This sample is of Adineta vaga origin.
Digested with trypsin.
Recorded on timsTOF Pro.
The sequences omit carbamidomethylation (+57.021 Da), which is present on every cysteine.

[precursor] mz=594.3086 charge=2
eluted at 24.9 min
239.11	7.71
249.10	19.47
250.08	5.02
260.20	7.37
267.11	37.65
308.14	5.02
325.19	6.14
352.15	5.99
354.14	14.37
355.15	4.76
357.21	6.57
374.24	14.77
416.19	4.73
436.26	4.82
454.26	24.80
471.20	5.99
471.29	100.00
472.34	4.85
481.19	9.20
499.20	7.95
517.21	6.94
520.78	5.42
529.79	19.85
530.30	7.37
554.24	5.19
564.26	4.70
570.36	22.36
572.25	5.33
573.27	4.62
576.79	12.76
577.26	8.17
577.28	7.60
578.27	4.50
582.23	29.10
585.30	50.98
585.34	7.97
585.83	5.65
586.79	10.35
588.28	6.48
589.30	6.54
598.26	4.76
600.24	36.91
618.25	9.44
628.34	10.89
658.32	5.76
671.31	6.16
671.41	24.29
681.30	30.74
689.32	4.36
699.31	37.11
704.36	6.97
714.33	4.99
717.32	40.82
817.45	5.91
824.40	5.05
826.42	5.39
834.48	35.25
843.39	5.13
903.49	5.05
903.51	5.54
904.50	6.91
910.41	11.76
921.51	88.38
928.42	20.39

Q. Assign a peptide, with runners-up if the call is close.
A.
1) EHSYTVPNLK - 0.99

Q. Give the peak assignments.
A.
239.11 → a2
249.10 → b2-H2O
260.20 → y2
267.11 → b2
325.19 → internal PNL
352.15 → internal SYT
354.14 → b3
357.21 → y3-NH3
374.24 → y3
454.26 → y4-NH3
471.29 → y4
517.21 → b4
520.78 → y9-H2O++
529.79 → y9++
570.36 → y5
585.30 → p-H2O++
600.24 → b5-H2O
618.25 → b5
671.41 → y6
689.32 → a6
699.31 → b6-H2O
717.32 → b6
817.45 → y7-NH3
834.48 → y7
910.41 → b8-H2O
921.51 → y8
928.42 → b8

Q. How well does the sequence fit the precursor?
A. Since the calculated m/z is 594.3064, the error works out to +3.7 ppm.

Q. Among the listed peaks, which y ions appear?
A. y2, y3, y4, y5, y6, y7, y8 and y9.

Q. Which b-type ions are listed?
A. b2, b3, b4, b5, b6 and b8.